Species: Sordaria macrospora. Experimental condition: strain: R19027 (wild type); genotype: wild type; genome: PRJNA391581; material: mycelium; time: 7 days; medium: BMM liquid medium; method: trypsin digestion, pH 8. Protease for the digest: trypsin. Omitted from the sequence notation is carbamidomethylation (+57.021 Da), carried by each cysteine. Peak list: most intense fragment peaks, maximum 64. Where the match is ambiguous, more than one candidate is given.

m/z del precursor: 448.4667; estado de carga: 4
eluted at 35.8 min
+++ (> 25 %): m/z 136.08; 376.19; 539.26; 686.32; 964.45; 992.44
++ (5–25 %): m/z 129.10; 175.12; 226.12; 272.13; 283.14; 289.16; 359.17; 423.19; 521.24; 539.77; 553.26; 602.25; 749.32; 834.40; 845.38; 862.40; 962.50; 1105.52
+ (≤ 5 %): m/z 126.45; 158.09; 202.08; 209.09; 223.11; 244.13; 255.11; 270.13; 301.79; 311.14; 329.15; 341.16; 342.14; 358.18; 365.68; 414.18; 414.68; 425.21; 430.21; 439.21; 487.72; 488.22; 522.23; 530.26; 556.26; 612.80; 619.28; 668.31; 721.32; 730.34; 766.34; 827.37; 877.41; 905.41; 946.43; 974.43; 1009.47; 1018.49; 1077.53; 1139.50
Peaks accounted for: 175.12 (y1 +R), 289.16 (y2 +N), 376.19 (y3 +S), 539.26 (y4 +Y), 270.13 (y4++), 686.32 (y5 +F), 244.13 (b2 +DK), 730.34 (b7), 365.68 (b7++), 845.38 (b8 +D), 423.19 (b8++), 992.44 (b9 +F), 1105.52 (b10 +I), 553.26 (b10++), 158.09 (y1-NH3), 272.13 (y2-NH3), 358.18 (y3-H2O), 359.17 (y3-NH3), 521.24 (y4-H2O), 522.23 (y4-NH3), 668.31 (y5-H2O), 226.12 (b2-H2O), 283.14 (b3-H2O), 827.37 (b8-H2O), 414.18 (b8-H2O++), 414.68 (b8-NH3++), 974.43 (b9-H2O), 487.72 (b9-H2O++), 488.22 (b9-NH3++), 964.45 (a9), 1077.53 (a10), 202.08 (internal SN), 311.14 (internal FY), 329.15 (internal DRG), 136.08 (imm(Y))
Match: DKGTDRGDFIFYSNR (98%)
Mods: none | Theoretical neutral mass: 1789.8384 Da | Intensity explained: 79% | Protein's organism: Sordaria macrospora | Observed mass: 1789.838 Da | Order not fixed by the main ion series: D1-K2, G3-G7